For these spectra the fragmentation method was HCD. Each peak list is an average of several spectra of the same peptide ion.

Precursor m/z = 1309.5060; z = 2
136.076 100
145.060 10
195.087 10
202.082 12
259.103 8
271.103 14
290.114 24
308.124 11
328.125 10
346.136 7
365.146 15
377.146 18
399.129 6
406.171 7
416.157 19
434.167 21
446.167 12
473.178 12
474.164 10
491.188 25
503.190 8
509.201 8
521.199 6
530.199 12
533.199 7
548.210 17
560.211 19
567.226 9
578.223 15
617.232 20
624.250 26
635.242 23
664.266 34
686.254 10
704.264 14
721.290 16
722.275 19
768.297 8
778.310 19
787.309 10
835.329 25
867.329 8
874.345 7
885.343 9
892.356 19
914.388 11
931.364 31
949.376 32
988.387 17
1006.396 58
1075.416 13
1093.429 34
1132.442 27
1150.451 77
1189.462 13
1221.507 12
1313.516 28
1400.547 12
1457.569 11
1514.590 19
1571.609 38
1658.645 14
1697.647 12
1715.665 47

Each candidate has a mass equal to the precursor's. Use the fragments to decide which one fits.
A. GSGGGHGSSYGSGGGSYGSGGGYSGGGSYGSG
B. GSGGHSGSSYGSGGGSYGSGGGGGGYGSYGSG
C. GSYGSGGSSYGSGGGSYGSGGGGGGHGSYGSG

It's C: GSYGSGGSSYGSGGGSYGSGGGGGGHGSYGSG.

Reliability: near certain, 99%
Fragment ions:
  664.266 y(7)
  721.290 y(8) +G
  778.310 y(9) +G
  835.329 y(10) +G
  892.356 y(11) +G
  949.376 y(12) +G
  1006.396 y(13) +G
  1093.429 y(14) +S
  1150.451 y(15) +G
  1313.516 y(16) +Y
  1400.547 y(17) +S
  1457.569 y(18) +G
  1514.590 y(19) +G
  1571.609 y(20) +G
  1658.645 y(21) +S
  1715.665 y(22) +G
  145.060 b(2) +GS
  308.124 b(3) +Y
  365.146 b(4) +G
  509.201 b(6) +SG
  202.082 y(3)-H2O
  874.345 y(11)-H2O
  931.364 y(12)-H2O
  988.387 y(13)-H2O
  1075.416 y(14)-H2O
  1132.442 y(15)-H2O
  1697.647 y(22)-H2O
  290.114 b(3)-H2O
  434.167 b(5)-H2O
  491.188 b(6)-H2O
  548.210 b(7)-H2O
  635.242 b(8)-H2O
  722.275 b(9)-H2O
  885.343 b(10)-H2O
  195.087 internal GH
  259.103 internal GSGG
  136.076 immonium Y